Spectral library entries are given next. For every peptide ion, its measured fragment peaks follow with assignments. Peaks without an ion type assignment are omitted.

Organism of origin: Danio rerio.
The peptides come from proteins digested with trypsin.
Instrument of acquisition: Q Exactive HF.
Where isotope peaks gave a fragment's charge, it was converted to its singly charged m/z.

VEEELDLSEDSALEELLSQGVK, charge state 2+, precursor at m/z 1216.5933
201.12 32 a2
229.12 19 b2
487.20 24 b4
518.30 28 y5
631.37 21 y6
715.31 16 b6
1002.55 13 y9
1115.63 29 y10
1186.67 20 y11
1388.73 23 y13
1517.76 24 y14
1604.80 100 y15
Confidence in the match: 90%

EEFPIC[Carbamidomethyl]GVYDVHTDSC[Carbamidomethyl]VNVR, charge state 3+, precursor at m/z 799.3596
175.12 11 y1
231.10 15 a2
241.08 15 b2-18
259.09 40 b2
317.13 8 internal-C[Carbamidomethyl]GV
371.17 17 internal-PIC[Carbamidomethyl]
527.27 9 internal-PIC[Carbamidomethyl]GV
734.36 18 y6
810.88 17 y14(2+)
849.39 12 y7
882.38 22 y15-17(2+)
950.44 27 y8
1087.50 43 y9
1186.56 34 y10
1301.59 11 y11
1464.66 27 y12
1780.78 82 y15
1893.87 22 y16
1990.91 100 y17
2137.98 16 y18
Confidence in the match: 99%

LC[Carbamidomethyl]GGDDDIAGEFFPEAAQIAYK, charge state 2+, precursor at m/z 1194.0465
274.12 8 b2
298.14 3 internal-PEA
310.18 6 y2
331.14 3 b3
381.21 16 y3
390.11 6 internal-C[Carbamidomethyl]GGD
494.30 12 y4
497.23 7 internal-PEAAQ
503.19 5 b5
618.22 3 b6
622.36 7 y5
693.39 12 y6
715.23 14 b7-18
733.24 20 b7
764.44 8 y7
818.34 8 a8
846.33 5 b8
917.38 3 b9
990.53 100 y9
1137.60 35 y10
1250.52 3 b12
1284.67 32 y11
1413.69 10 y12
1470.73 68 y13
1541.76 69 y14
Confidence in the match: 99%

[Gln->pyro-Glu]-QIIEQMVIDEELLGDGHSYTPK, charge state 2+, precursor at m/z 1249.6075
240.10 7 internal-EQ-18
243.13 14 internal-IE
244.17 21 y2
258.11 19 internal-EQ
260.11 3 internal-QM
310.21 2 a3
338.21 18 b3
345.21 8 y3
371.19 21 internal-IEQ
467.25 28 b4
484.28 4 internal-IIEQ
488.21 4 internal-EQMV
577.30 5 b5-18
595.31 84 b5
698.35 3 a6
709.33 2 b6-17
726.35 100 b6
789.39 29 y7
825.42 49 b7
904.41 7 y8
938.50 11 b8
961.43 57 y9
1074.52 34 y10
1187.61 20 y11
1445.68 29 y13
1542.70 3 y14-18
1543.68 4 y14-17
1560.72 64 y14
1673.80 71 y15
1755.85 3 y16-17
1772.87 21 y16
2014.95 3 y18-17
Confidence in the match: 99%